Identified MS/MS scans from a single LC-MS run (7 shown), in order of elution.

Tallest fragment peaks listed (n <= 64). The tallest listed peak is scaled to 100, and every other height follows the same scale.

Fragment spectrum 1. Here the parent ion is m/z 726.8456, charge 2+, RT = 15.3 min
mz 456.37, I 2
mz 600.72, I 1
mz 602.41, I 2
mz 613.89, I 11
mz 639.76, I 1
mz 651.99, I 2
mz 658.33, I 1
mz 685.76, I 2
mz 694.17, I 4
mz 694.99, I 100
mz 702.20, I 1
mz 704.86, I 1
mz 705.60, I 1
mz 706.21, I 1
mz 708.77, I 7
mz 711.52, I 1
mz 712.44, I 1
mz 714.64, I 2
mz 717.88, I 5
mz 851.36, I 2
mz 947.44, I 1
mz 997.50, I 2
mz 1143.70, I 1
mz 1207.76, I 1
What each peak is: prec-H2O++ at 717.88 | a4 at 694.17 | y5 at 602.41
Plausible peptides:
1. (tmt)-M(ox)ESEEGK(ac)EAR	probable
Theoretical neutral mass: 1451.6765 Da | Matched intensity: 7% | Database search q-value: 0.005 | From protein: Protein PML (PML, P29590) | Position in protein: 491-500 | Taxon: Homo sapiens | Order not shown by the fragments: M1-E5, G6-R10

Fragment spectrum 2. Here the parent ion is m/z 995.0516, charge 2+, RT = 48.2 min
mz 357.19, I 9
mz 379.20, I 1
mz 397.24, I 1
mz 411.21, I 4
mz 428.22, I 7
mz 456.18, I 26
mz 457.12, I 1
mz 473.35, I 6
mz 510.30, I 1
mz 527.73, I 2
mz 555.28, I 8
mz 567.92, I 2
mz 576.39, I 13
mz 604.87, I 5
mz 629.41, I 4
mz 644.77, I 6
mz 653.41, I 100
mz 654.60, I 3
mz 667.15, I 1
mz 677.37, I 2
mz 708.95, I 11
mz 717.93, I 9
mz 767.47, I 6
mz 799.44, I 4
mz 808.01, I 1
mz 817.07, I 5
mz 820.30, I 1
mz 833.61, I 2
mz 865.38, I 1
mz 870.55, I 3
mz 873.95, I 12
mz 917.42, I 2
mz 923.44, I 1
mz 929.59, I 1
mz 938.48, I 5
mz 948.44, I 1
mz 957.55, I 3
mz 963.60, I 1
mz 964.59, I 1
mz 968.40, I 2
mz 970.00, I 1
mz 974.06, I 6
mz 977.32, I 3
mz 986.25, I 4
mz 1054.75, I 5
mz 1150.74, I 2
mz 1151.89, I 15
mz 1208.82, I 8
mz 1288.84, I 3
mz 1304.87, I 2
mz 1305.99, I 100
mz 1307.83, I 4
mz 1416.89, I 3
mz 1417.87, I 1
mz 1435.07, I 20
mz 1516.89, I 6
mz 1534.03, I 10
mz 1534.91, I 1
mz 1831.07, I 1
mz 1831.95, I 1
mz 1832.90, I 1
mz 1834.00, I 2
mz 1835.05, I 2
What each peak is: y10 at 1305.99 | y10++ at 653.41 | b4 at 456.18 | y11 at 1435.07 | y8 at 1151.89 | y8++ at 576.39 | y14++ at 873.95 | y11-H2O++ at 708.95 | y12 at 1534.03 | b3 at 357.19 | y11++ at 717.93 | y9 at 1208.82 | b5 at 555.28 | a4 at 428.22 | y12++ at 767.47 | y2 at 473.35 | b14 at 1516.89 | y7 at 1054.75 | y15++ at 938.48 | y9++ at 604.87 | y13++ at 817.07 | prec-H2O++ at 986.25 | y3 at 629.41 | y4 at 799.44 | y11-H2O at 1416.89 | y10-NH3 at 1288.84 | y5 at 870.55 | y6 at 957.55 | y12 iso1 at 1534.91 | b4 iso1 at 457.12
Plausible peptides:
1. (ac)-AENVVEPGPPSAK(ac)RPK(tmt)	secure
Theoretical neutral mass: 1988.0894 Da | Matched intensity: 87% | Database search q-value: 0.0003 | From protein: Histone acetyltransferase p300 (EP300, Q09472) | Position in protein: 2-17 | Taxon: Homo sapiens | Order not shown by the fragments: P15-K16

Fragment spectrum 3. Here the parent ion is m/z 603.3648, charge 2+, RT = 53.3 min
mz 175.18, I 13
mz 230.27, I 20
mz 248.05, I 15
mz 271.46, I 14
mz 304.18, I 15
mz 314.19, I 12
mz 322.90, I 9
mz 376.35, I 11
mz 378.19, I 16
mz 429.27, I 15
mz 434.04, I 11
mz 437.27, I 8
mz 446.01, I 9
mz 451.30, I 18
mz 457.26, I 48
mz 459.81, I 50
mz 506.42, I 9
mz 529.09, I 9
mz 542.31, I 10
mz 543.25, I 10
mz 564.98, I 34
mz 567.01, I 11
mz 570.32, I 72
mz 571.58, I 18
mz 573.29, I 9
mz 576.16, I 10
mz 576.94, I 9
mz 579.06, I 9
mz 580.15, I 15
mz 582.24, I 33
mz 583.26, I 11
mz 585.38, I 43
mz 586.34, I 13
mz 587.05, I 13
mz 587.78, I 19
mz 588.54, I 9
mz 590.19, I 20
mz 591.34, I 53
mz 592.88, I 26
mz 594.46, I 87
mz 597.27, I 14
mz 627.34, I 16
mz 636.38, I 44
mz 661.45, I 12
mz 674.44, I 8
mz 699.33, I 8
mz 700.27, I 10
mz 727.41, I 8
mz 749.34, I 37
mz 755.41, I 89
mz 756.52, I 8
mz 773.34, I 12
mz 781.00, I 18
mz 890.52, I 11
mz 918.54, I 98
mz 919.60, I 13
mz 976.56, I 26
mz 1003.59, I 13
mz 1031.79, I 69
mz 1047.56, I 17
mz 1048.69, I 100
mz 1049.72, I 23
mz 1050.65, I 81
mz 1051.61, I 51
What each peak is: b6 at 918.54 | b5 at 755.41 | prec-H2O++ at 594.46 | b3 at 570.32 | b6++ at 459.81 | b2 at 457.26 | y5 at 636.38 | y6 at 749.34 | y3 at 451.30 | b4 at 627.34 | a2 at 429.27 | y1 at 175.18 | a7 at 1003.59 | a6 at 890.52 | a3 at 542.31 | b5 iso1 at 756.52
Plausible peptides:
1. (tmt)-GK(ac)LGQYIR	secure
Theoretical neutral mass: 1204.7131 Da | Matched intensity: 39% | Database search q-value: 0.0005 | From protein: Na(+)/H(+) exchange regulatory cofactor NHE-RF1 (NHERF1, O14745) | Position in protein: 33-40 | Taxon: Homo sapiens | Order not shown by the fragments: G1-K2

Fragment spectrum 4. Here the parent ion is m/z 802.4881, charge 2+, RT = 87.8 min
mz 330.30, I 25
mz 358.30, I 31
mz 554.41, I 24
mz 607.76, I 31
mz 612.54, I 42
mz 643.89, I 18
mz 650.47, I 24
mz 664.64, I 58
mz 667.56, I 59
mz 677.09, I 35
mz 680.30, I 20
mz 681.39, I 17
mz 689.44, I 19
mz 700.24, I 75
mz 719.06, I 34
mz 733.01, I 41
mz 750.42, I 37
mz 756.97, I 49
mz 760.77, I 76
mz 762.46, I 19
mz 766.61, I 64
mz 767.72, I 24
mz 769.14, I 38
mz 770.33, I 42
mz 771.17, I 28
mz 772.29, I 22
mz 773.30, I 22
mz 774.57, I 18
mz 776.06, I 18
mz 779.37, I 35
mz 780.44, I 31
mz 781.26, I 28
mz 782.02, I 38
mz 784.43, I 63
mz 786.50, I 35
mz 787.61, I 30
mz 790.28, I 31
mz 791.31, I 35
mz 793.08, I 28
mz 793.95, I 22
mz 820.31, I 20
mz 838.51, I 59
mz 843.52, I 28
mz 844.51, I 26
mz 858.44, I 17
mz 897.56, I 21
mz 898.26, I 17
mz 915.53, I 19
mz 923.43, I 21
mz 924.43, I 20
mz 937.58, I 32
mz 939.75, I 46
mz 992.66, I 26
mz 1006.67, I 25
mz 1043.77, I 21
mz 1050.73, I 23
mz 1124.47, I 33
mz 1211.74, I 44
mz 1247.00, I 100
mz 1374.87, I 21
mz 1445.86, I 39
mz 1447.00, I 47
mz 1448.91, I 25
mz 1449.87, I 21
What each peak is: y11 at 1247.00 | b6 at 766.61 | b5 at 667.56 | y7 at 838.51 | y5 at 612.54 | y8 at 937.58 | b2 at 358.30 | b8 at 992.66 | a2 at 330.30 | b6 iso1 at 767.72 | b5-NH3 or y12-H2O++ at 650.47 | b4 at 554.41 | y9 at 1050.73
Plausible peptides:
1. (tmt)-GAPVIVPELGK(ac)PR	probable
Theoretical neutral mass: 1602.9660 Da | Matched intensity: 25% | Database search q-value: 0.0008 | From protein: Nuclear receptor corepressor 2 (NCOR2, Q9Y618) | Position in protein: 1525-1537 | Taxon: Homo sapiens | Order not shown by the fragments: G1-A2, P3-V4, P7-E8, L9-R13

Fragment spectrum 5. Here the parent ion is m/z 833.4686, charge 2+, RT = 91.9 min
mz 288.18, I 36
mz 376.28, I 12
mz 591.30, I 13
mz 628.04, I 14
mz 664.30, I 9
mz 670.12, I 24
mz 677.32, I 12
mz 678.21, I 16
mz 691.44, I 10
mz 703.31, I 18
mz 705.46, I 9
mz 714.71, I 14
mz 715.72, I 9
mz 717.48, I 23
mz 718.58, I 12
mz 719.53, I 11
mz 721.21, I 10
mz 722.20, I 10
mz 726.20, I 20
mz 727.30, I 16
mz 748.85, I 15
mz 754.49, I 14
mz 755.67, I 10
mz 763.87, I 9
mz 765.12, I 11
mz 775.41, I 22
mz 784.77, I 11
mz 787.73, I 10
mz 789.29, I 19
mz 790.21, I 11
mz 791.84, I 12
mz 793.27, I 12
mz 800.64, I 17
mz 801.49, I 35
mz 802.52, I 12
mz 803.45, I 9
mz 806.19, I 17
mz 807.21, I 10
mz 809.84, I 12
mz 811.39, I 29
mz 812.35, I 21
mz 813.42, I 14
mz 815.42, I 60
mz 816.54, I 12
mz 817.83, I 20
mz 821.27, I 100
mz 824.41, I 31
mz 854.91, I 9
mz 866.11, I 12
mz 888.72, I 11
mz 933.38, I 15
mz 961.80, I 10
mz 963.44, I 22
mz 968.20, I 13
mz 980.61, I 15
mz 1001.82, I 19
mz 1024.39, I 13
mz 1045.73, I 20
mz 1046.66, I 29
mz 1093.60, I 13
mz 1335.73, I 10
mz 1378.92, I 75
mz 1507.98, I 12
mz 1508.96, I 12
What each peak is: b10 at 1378.92 | y2 at 288.18 | prec-H2O++ at 824.41 | y8 or b6-NH3 at 963.44 | b4 at 703.31 | y7 at 800.64 | b6 at 980.61 | b7 at 1093.60 | y11 at 1335.73
Plausible peptides:
1. (tmt)-TAMK(ac)YNLGLDLR	probable
Theoretical neutral mass: 1664.9123 Da | Matched intensity: 20% | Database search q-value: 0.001 | Order not shown by the fragments: A2-K4, G8-D10, L11-R12

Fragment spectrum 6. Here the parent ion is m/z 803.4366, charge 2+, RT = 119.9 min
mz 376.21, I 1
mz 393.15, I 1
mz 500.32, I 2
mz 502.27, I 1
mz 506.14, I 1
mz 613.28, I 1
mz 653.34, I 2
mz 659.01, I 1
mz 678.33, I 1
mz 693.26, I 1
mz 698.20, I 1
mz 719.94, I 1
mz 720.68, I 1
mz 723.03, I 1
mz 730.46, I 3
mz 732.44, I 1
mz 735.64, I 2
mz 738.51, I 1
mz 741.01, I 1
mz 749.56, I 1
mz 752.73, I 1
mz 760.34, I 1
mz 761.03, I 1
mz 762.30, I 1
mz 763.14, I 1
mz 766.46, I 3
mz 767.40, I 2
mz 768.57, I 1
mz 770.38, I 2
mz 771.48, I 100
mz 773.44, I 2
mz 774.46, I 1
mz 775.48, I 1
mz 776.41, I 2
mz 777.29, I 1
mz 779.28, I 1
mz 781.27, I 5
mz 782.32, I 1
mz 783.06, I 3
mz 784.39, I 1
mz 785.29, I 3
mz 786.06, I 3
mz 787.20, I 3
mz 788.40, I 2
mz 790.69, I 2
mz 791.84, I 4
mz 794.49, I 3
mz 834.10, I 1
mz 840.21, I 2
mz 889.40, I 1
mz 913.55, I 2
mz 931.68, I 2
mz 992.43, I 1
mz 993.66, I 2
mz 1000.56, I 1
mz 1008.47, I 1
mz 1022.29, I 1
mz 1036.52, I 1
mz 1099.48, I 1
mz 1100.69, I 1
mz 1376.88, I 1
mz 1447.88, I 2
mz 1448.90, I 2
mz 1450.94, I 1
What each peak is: b4 at 766.46 | prec-H2O++ at 794.49 | b3 at 653.34 | b4 iso1 at 767.40
Plausible peptides:
1. (tmt)-YLFIFSVANM(ox)R	probable
Theoretical neutral mass: 1604.8588 Da | Matched intensity: 5% | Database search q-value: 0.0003 | From protein: mRNA turnover protein 4 homolog (MRTO4, Q9UKD2) | Position in protein: 39-49 | Taxon: Homo sapiens | Order not shown by the fragments: Y1-F3, F5-R11

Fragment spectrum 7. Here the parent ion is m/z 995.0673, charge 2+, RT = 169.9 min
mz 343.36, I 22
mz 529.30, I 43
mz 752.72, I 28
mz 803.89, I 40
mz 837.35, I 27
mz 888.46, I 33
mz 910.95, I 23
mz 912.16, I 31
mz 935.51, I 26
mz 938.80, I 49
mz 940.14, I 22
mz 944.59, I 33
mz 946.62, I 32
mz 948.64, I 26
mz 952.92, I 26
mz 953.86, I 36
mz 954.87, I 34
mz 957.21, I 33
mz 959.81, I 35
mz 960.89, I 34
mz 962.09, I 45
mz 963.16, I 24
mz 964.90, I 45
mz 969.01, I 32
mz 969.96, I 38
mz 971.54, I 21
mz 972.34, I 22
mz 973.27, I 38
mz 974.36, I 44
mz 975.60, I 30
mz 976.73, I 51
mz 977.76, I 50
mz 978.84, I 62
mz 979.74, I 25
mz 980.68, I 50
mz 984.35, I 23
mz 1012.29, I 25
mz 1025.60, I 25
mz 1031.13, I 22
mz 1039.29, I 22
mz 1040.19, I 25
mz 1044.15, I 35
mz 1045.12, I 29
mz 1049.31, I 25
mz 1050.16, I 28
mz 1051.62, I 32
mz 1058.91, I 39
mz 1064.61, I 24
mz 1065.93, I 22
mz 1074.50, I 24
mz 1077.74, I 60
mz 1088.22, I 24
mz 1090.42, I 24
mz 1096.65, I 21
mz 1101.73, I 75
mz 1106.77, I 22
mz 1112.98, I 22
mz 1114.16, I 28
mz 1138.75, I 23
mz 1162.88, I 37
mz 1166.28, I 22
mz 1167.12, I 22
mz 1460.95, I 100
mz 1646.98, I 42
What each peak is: y10 at 1460.95 | y7 at 1101.73 | y6 at 938.80 | b2 at 529.30 | y11 at 1646.98 | b5 at 888.46 | b6 at 1051.62 | y5 at 837.35 | b1 at 343.36
Plausible peptides:
1. (tmt)-IWPYVYTLFSNK(tmt)	probable
Theoretical neutral mass: 1988.1177 Da | Matched intensity: 20% | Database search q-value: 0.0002 | From protein: Adenylate kinase 4, mitochondrial (AK4, P27144) | Position in protein: 202-213 | Taxon: Homo sapiens | Order not shown by the fragments: P3-V5, L8-K12

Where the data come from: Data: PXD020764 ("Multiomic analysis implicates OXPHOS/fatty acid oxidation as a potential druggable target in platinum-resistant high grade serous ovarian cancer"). Biological source: Homo sapiens. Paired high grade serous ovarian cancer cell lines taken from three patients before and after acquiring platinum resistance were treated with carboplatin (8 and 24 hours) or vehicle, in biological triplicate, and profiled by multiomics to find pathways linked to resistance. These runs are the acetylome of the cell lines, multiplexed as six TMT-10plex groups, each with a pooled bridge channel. Recorded for this sample: material: cells; health: high grade serous ovarian cancer; extract: acetyl-lysine peptide enrichment (acetylome); multiplexed conditions: cell line pairs (platinum-sensitive and resistant), carboplatin 8 h, 24 h or vehicle, plus bridge channel. Digest: trypsin. Instrument: Orbitrap Fusion, CID. Low-resolution MS/MS; allow 0.5 m/z on fragment masses.